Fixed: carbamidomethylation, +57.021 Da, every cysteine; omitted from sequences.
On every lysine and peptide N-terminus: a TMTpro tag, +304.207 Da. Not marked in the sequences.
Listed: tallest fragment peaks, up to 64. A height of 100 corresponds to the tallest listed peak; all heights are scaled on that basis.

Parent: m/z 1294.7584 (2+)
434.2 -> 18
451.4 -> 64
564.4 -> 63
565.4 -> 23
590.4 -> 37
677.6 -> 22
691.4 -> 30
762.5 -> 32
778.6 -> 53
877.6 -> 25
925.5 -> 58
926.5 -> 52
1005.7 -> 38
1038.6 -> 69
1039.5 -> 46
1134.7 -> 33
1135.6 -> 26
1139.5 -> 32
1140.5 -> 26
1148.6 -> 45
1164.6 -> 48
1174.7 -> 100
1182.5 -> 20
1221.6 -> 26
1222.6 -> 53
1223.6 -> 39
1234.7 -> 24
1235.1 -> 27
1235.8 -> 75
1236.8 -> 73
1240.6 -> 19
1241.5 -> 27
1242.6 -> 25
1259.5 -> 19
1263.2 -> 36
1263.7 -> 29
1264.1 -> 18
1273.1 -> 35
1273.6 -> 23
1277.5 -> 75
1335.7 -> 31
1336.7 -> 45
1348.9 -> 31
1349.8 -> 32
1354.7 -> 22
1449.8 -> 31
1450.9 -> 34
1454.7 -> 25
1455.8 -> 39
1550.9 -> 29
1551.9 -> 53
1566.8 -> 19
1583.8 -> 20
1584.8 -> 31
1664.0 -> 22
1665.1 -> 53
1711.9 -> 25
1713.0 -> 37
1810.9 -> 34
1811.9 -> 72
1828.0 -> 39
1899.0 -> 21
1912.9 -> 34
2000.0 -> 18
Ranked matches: {"EGVTAYLTTLTEQVTLIK": "99%"}
Modified residues: only the fixed ones
Calculated monoisotopic mass: 2587.4970 Da
Error: +2.0 ppm
Explained intensity: 49%
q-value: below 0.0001
Protein: Putative membrane protein (KY5_4048, A0A291QC33)
Protein's organism: Streptomyces formicae
Residues the ladder does not order: G2-V3
Annotation: 1235.8: y8, 1236.8: y8 13C, 1038.6: b7, 451.4: y1, 564.4: y2, 925.5: b6, 778.6: y4, 1039.5: b7 13C, 1005.7: y6, 590.4: b3, 1810.9: b14, 1450.9: y10 13C, 1134.7: y7, 762.5: b5, 1349.8: y9 13C, 1139.5: b8, 1348.9: y9, 1449.8: y10, 691.4: b4, 1550.9: y11, 1140.5: b8 13C, 1135.6: y7 13C, 877.6: y5, 1454.7: b11, 1711.9: b13, 565.4: y2 13C, 677.6: y3, 1664.0: y12, 1583.8: b12, 1566.8: b12-NH3, 1240.6: b9, 434.2: b1

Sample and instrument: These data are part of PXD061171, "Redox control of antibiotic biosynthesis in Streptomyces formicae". Sample source (organism): Streptomyces formicae. Conditions of this sample: material: whole-cell biomass; medium: SFM agar; time: 5 days growth. Digestion: trypsin. Precursors were fragmented using CID; instrument: Orbitrap Eclipse. Expect fragment mass errors of up to 0.5 m/z.